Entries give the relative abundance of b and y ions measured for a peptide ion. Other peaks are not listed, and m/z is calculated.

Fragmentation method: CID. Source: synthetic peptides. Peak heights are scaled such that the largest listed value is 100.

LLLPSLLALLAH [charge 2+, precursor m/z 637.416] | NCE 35
227.114=21.9 <y2+>
227.175=21.9 <b2+>
319.205=0.1 <y6++>
340.198=22.1 <y3+>
340.259=22.1 <b3+>
375.747=0.1 <y7++>
419.263=0.2 <y8++>
437.312=0.9 <b4+>
453.282=5.3 <y4+>
467.790=28.5 <y9++>
524.319=71.8 <y5+>
524.332=71.8 <y10++>
524.344=71.8 <b5+>
580.874=0.2 <y11++>
637.403=0.1 <y6+>
637.428=0.1 <b6+>
750.487=5.7 <y7+>
750.512=5.7 <b7+>
821.549=3.3 <b8+>
837.519=2.7 <y8+>
934.572=100.0 <y9+>
934.634=100.0 <b9+>
1047.656=20.5 <y10+>
1047.718=20.5 <b10+>
1118.755=0.6 <b11+>
1160.740=0.6 <y11+>

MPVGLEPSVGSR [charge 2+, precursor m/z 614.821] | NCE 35
175.119=0.2 <y1+>
229.101=3.0 <b2+>
262.151=0.7 <y2+>
301.666=2.0 <y6++>
319.172=4.0 <y3+>
328.169=34.1 <b3+>
366.188=0.5 <y7++>
385.190=6.5 <b4+>
418.241=1.7 <y4+>
451.241=1.1 <y9++>
498.274=15.4 <b5+>
500.775=7.6 <y10++>
505.273=3.5 <y5+>
549.301=80.1 <y11++>
602.326=100.0 <y6+>
627.317=23.3 <b6+>
724.370=0.9 <b7+>
731.368=65.1 <y7+>
811.402=0.7 <b8+>
844.452=19.2 <y8+>
901.474=91.7 <y9+>
910.470=2.9 <b9+>
967.492=0.7 <b10+>
1000.542=29.9 <y10+>
1054.524=0.7 <b11+>
1097.595=8.2 <y11+>

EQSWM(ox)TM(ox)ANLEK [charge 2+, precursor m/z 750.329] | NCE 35
258.108=14.6 <b2+>
276.155=22.1 <y2+>
345.140=2.3 <b3+>
389.239=29.7 <y3+>
411.705=0.3 <y7++>
485.223=25.1 <y8++>
503.282=39.5 <y4+>
531.220=3.8 <b4+>
574.320=58.4 <y5+>
578.262=38.5 <y9++>
621.778=67.4 <y10++>
678.255=4.8 <b5+>
685.808=2.2 <y11++>
721.355=37.1 <y6+>
779.303=2.1 <b6+>
822.403=100.0 <y7+>
926.338=2.9 <b7+>
969.438=97.2 <y8+>
997.375=3.4 <b8+>
1111.418=5.3 <b9+>
1155.517=19.0 <y9+>
1224.502=7.3 <b10+>
1242.549=43.6 <y10+>
1353.545=8.3 <b11+>
1370.608=0.1 <y11+>

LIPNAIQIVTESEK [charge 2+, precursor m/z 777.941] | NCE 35
227.175=0.1 <b2+>
276.155=0.1 <y2+>
324.228=0.1 <b3+>
363.187=0.7 <y3+>
438.271=0.1 <b4+>
467.248=0.1 <y8++>
492.230=0.6 <y4+>
509.308=0.4 <b5+>
523.790=0.1 <y9++>
593.278=1.5 <y5+>
616.330=0.1 <y11++>
622.392=1.0 <b6+>
664.856=100.0 <y12++>
692.346=1.0 <y6+>
721.398=0.5 <y13++>
750.451=0.7 <b7+>
805.430=0.8 <y7+>
863.535=0.7 <b8+>
933.489=2.1 <y8+>
962.603=1.2 <b9+>
1046.573=1.6 <y9+>
1063.651=0.4 <b10+>
1117.610=0.7 <y10+>
1192.694=0.7 <b11+>
1231.653=0.2 <y11+>
1279.726=0.1 <b12+>
1328.706=5.7 <y12+>
1408.768=0.2 <b13+>

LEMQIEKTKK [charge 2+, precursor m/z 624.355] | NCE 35
243.134=4.6 <b2+>
275.208=1.7 <y2+>
374.174=1.1 <b3+>
376.255=3.2 <y3+>
487.255=3.9 <b8++>
502.233=5.2 <b4+>
503.292=31.9 <y8++>
504.350=6.9 <y4+>
551.302=3.1 <b9++>
567.813=5.6 <y9++>
615.317=100.0 <b5+>
633.393=4.3 <y5+>
744.360=2.6 <b6+>
746.477=7.1 <y6+>
872.455=1.4 <b7+>
874.536=4.5 <y7+>
973.502=5.2 <b8+>
1005.576=7.3 <y8+>
1101.597=11.8 <b9+>

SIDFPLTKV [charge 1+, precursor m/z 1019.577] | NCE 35
316.150=3.5 <b3+>
347.229=7.9 <y3+>
460.313=2.4 <y4+>
463.219=4.0 <b4+>
557.366=76.2 <y5+>
560.271=6.3 <b5+>
673.356=9.9 <b6+>
704.434=100.0 <y6+>
774.403=20.9 <b7+>
819.461=17.0 <y7+>
902.498=12.7 <b8+>
932.545=0.6 <y8+>

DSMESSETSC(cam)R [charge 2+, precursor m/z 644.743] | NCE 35
203.066=1.5 <b2+>
334.107=7.5 <b3+>
335.150=14.3 <y2+>
370.156=0.2 <y6++>
422.182=38.6 <y3+>
463.149=26.1 <b4+>
478.193=2.1 <y8++>
523.229=52.5 <y4+>
543.713=48.1 <y9++>
550.181=17.7 <b5+>
587.229=7.4 <y10++>
637.213=2.8 <b6+>
652.272=22.8 <y5+>
739.304=51.6 <y6+>
766.256=13.2 <b7+>
826.336=100.0 <y7+>
867.304=17.6 <b8+>
954.336=5.0 <b9+>
955.379=43.4 <y8+>
1086.419=4.3 <y9+>
1114.366=3.8 <b10+>

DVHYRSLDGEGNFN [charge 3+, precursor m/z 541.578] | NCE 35
215.103=0.1 <b2+>
280.129=3.2 <y2+>
352.162=0.1 <b3+>
394.172=0.1 <y3+>
436.225=0.8 <b7++>
451.194=0.3 <y4+>
493.738=1.7 <b8++>
515.225=4.2 <b4+>
522.249=0.8 <b9++>
554.755=0.1 <y10++>
580.236=0.4 <y5+>
586.770=6.1 <b10++>
615.281=2.0 <b11++>
636.286=0.1 <y11++>
637.258=0.2 <y6+>
672.302=26.5 <b12++>
704.816=0.5 <y12++>
745.837=100.0 <b13++>
754.350=0.1 <y13++>
871.442=0.2 <b7+>
986.469=0.2 <b8+>
1043.490=0.1 <b9+>

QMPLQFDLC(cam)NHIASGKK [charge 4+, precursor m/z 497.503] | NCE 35
147.113=0.1 <y1+>
210.134=0.2 <y4++>
260.106=1.8 <b2+>
275.208=0.2 <y2+>
285.500=2.2 <y8+++>
302.195=0.3 <y6++>
332.229=0.2 <y3+>
357.159=2.3 <b3+>
370.724=0.7 <y7++>
376.538=4.8 <y10+++>
414.880=6.9 <y11+++>
419.261=1.8 <y4+>
427.746=5.5 <y8++>
463.903=32.1 <y12+++>
470.243=12.1 <b4+>
490.298=2.1 <y5+>
506.589=3.1 <y13+++>
507.761=12.6 <y9++>
544.284=1.2 <y14+++>
564.303=19.1 <y10++>
598.302=18.0 <b5+>
603.382=1.5 <y6+>
614.299=1.3 <b16+++>
620.315=0.6 <y16+++>
621.817=31.1 <y11++>
692.810=0.4 <b11++>
695.351=100.0 <y12++>
740.441=0.5 <y7+>
745.370=1.0 <b6+>
749.352=0.5 <b12++>
759.380=1.8 <y13++>
784.871=0.4 <b13++>
815.922=0.1 <y14++>
828.387=0.1 <b14++>
854.484=0.1 <y8+>
856.898=0.2 <b15++>
860.397=2.9 <b7+>
864.448=0.2 <y15++>
973.481=0.2 <b8+>
1014.515=0.1 <y9+>
1133.512=0.1 <b9+>

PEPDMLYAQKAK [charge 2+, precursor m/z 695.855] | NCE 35
218.150=0.4 <y2+>
227.103=4.5 <b2+>
324.155=0.5 <b3+>
346.245=0.9 <y3+>
354.706=0.1 <y6++>
411.248=0.2 <y7++>
439.182=2.1 <b4+>
474.303=1.2 <y4+>
476.768=3.4 <y8++>
534.281=1.0 <y9++>
545.341=4.0 <y5+>
570.223=1.3 <b5+>
582.808=100.0 <y10++>
587.284=0.2 <b10++>
622.803=2.1 <b11++>
647.329=4.0 <y11++>
683.307=2.4 <b6+>
708.404=7.6 <y6+>
821.488=4.5 <y7+>
846.370=1.9 <b7+>
917.407=1.1 <b8+>
952.528=6.6 <y8+>
1045.466=1.6 <b9+>
1067.555=1.3 <y9+>
1164.608=35.6 <y10+>
1173.561=1.6 <b10+>
1244.598=1.8 <b11+>
1293.651=0.4 <y11+>

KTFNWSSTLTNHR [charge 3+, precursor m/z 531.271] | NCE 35
175.119=9.7 <y1+>
189.113=0.2 <b3++>
230.150=1.3 <b2+>
246.134=1.7 <b4++>
264.138=4.4 <y4++>
312.178=6.5 <y2+>
320.680=7.3 <y5++>
339.174=1.8 <b5++>
371.204=6.4 <y6++>
377.218=2.9 <b3+>
382.690=2.6 <b6++>
414.720=10.4 <y7++>
426.206=16.2 <b7++>
426.221=16.2 <y3+>
458.236=13.0 <y8++>
476.730=5.3 <b8++>
491.261=5.3 <b4+>
527.268=5.7 <y4+>
551.275=7.4 <y9++>
583.796=3.8 <b10++>
608.297=10.0 <y10++>
640.353=19.6 <y5+>
677.341=8.4 <b5+>
681.831=25.6 <y11++>
709.347=6.8 <b12++>
732.355=100.0 <y12++>
741.400=8.6 <y6+>
764.373=4.9 <b6+>
828.432=7.8 <y7+>
851.405=3.7 <b7+>
915.464=5.1 <y8+>
952.452=7.0 <b8+>
1065.536=2.1 <b9+>
1101.544=1.3 <y9+>
1166.584=0.4 <b10+>
1215.587=0.4 <y10+>
1280.627=0.1 <b11+>
1362.655=0.1 <y11+>

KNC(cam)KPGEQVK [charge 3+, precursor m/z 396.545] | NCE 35
147.113=10.7 <y1+>
202.092=3.1 <b3++>
243.145=1.8 <b2+>
246.181=12.9 <y2+>
252.145=3.2 <y4++>
266.139=2.5 <b4++>
314.665=2.6 <b5++>
329.182=33.1 <y6++>
343.176=6.2 <b6++>
403.176=5.1 <b3+>
407.697=9.6 <b7++>
471.727=13.6 <b8++>
473.245=19.2 <y8++>
503.282=5.0 <y4+>
521.261=26.1 <b9++>
530.266=100.0 <y9++>
531.271=37.7 <b4+>
560.304=6.0 <y5+>
628.324=1.7 <b5+>
657.357=33.7 <y6+>
785.452=2.4 <y7+>
814.388=1.8 <b7+>

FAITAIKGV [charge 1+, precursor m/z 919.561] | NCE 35
303.203=14.2 <y3+>
332.197=5.1 <b3+>
416.287=10.7 <y4+>
433.245=6.8 <b4+>
487.324=6.6 <y5+>
504.282=96.4 <b5+>
588.372=12.2 <y6+>
617.366=90.2 <b6+>
701.456=6.7 <y7+>
745.461=42.8 <b7+>
772.493=0.8 <y8+>
802.482=100.0 <b8+>